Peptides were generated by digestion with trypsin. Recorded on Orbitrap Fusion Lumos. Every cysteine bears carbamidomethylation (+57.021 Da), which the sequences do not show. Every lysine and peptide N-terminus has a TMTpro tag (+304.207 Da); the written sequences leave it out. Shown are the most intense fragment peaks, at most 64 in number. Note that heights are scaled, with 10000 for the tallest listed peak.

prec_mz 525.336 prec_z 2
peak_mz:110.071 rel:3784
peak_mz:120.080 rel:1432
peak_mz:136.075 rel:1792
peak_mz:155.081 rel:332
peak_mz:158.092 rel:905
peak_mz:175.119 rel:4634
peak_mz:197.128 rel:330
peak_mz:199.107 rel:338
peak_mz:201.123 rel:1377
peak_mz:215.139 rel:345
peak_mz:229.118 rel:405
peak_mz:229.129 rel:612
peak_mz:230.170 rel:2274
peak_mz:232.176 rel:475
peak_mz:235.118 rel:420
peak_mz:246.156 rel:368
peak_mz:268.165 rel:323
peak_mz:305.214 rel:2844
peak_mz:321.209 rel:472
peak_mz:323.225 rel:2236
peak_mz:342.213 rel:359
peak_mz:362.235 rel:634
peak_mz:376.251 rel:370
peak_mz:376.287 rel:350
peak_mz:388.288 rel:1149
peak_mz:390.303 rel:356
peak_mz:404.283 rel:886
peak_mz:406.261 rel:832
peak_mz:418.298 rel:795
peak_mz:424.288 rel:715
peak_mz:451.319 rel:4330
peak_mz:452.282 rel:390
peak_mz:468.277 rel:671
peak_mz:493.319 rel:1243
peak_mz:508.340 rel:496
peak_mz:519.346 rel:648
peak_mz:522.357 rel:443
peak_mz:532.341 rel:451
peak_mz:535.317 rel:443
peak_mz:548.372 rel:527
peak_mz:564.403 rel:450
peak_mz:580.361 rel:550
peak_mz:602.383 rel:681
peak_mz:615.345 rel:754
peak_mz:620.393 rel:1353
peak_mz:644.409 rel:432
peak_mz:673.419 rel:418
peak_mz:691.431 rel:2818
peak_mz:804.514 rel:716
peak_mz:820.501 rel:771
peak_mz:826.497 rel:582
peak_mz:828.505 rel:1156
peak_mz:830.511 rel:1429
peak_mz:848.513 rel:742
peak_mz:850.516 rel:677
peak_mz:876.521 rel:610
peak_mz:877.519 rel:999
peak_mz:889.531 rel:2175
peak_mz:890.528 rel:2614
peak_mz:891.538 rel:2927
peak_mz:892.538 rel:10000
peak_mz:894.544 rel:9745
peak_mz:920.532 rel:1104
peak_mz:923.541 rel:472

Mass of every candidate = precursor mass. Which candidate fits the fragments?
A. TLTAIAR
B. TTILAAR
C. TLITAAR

TLTAIAR, labeled A. b and y ions matched in the spectrum: 8 for A, 6 for B and 6 for C.

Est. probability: 99%
Annotation: 175.119 (y1), 246.156 (y2), 644.409 (y6), 406.261 (b1), 519.346 (b2), 620.393 (b3), 691.431 (b4), 804.514 (b5), 158.092 (y1-NH3), 229.129 (y2-NH3), 342.213 (y3-NH3), 602.383 (b3-H2O), 673.419 (b4-H2O), 305.214 (cleaved tag)